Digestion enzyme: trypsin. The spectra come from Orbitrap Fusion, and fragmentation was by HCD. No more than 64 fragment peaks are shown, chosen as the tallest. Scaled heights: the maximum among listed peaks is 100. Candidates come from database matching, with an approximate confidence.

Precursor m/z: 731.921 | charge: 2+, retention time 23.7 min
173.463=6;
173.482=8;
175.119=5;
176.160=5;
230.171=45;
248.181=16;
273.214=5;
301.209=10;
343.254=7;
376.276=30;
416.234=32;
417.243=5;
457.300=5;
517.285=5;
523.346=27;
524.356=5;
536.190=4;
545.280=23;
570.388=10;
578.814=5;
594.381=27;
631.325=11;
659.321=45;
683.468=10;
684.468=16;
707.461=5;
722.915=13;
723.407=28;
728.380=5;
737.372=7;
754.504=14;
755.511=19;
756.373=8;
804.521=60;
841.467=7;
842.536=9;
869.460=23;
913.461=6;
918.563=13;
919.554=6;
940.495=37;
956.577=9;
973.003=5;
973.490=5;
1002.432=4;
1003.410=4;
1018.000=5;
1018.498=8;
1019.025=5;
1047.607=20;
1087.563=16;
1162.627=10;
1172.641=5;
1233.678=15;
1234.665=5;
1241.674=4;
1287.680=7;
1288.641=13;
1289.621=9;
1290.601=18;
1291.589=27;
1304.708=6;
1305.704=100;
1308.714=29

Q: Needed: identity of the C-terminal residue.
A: Lysine, written K.

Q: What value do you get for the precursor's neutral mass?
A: First m/z − 1.00728, then × 2: 1461.827 Da.

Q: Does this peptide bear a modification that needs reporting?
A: Yes, list a TMT 6/10/11-plex tag on the N-terminus and a TMT 6/10/11-plex tag on K9.

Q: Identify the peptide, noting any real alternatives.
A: [TMT6plex]-ADENPLAFK[TMT6plex], 99%

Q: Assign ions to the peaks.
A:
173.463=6 [unassigned];
173.482=8 [unassigned];
175.119=5 [unassigned];
176.160=5 [unassigned];
230.171=45 [tag ion];
248.181=16 [unassigned];
273.214=5 [a1];
301.209=10 [b1];
343.254=7 [unassigned];
376.276=30 [y1];
416.234=32 [b2];
417.243=5 [unassigned];
457.300=5 [unassigned];
517.285=5 [a3];
523.346=27 [y2];
524.356=5 [unassigned];
536.190=4 [unassigned];
545.280=23 [b3];
570.388=10 [unassigned];
578.814=5 [unassigned];
594.381=27 [y3];
631.325=11 [a4];
659.321=45 [b4];
683.468=10 [unassigned];
684.468=16 [unassigned];
707.461=5 [y4];
722.915=13 [p-18^2+];
723.407=28 [p-17^2+];
728.380=5 [a5];
737.372=7 [unassigned];
754.504=14 [unassigned];
755.511=19 [unassigned];
756.373=8 [b5];
804.521=60 [y5];
841.467=7 [a6];
842.536=9 [unassigned];
869.460=23 [b6];
913.461=6 [unassigned];
918.563=13 [y6];
919.554=6 [unassigned];
940.495=37 [b7];
956.577=9 [unassigned];
973.003=5 [unassigned];
973.490=5 [unassigned];
1002.432=4 [unassigned];
1003.410=4 [unassigned];
1018.000=5 [unassigned];
1018.498=8 [unassigned];
1019.025=5 [unassigned];
1047.607=20 [y7];
1087.563=16 [b8];
1162.627=10 [y8];
1172.641=5 [unassigned];
1233.678=15 [unassigned];
1234.665=5 [unassigned];
1241.674=4 [unassigned];
1287.680=7 [unassigned];
1288.641=13 [unassigned];
1289.621=9 [unassigned];
1290.601=18 [unassigned];
1291.589=27 [unassigned];
1304.708=6 [unassigned];
1305.704=100 [unassigned];
1308.714=29 [unassigned]

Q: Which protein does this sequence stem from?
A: C-type lectin domain-containing protein (CHLRE_03g156200v5, A0A2K3DW16), residues 547 to 555.